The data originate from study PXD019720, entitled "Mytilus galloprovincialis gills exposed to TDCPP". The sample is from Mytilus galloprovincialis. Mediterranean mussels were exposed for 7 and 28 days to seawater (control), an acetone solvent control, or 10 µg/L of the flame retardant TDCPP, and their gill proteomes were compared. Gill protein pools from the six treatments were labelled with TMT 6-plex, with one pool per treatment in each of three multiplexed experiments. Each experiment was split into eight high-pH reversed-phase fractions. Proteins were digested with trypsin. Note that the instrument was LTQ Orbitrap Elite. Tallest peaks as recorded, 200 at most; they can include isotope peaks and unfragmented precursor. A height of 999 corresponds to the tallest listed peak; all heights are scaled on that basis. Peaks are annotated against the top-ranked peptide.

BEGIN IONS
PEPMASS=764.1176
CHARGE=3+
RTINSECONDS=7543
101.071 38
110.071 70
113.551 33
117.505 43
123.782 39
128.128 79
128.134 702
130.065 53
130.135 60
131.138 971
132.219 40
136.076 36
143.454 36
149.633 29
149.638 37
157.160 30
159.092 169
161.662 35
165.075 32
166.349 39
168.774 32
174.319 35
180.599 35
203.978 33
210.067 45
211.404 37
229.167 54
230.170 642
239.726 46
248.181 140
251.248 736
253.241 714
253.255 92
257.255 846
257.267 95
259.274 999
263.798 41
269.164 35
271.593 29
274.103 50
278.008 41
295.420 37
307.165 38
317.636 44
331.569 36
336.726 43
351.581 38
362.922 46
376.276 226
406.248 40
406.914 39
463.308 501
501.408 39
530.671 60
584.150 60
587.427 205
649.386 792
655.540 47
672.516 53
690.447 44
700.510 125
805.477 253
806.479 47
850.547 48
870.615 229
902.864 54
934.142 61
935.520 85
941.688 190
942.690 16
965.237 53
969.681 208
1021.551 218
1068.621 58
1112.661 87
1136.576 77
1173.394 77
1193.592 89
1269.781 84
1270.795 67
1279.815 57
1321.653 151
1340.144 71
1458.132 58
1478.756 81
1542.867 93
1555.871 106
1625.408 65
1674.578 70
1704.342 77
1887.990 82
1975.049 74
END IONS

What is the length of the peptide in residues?
Residue count: 15.

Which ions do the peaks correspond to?
101.071 immonium Q, 128.128 tag reporter, 128.134 tag reporter, 130.135 tag reporter, 131.138 tag reporter, 159.092 immonium W, 230.170 intact tag, 274.103 int. SEG, 376.276 y1, 463.308 y2, 587.427 b1, 649.386 y3, 672.516 a2, 700.510 b2, 805.477 y5, 806.479 y5 M+1, 870.615 b4, 941.688 a5, 942.690 a5 M+1, 969.681 b5, 1021.551 y7, 1136.576 y8, 1193.592 y9, 1269.781 b8, 1270.795 b8 M+1, 1321.653 y10, 1542.867 b11

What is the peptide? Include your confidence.
1. [TMT6plex]-K[TMT6plex]LIGVQGDSEGVWSK[TMT6plex] (99%)

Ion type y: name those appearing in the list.
y1, y2, y3, y5, y7, y8, y9 and y10.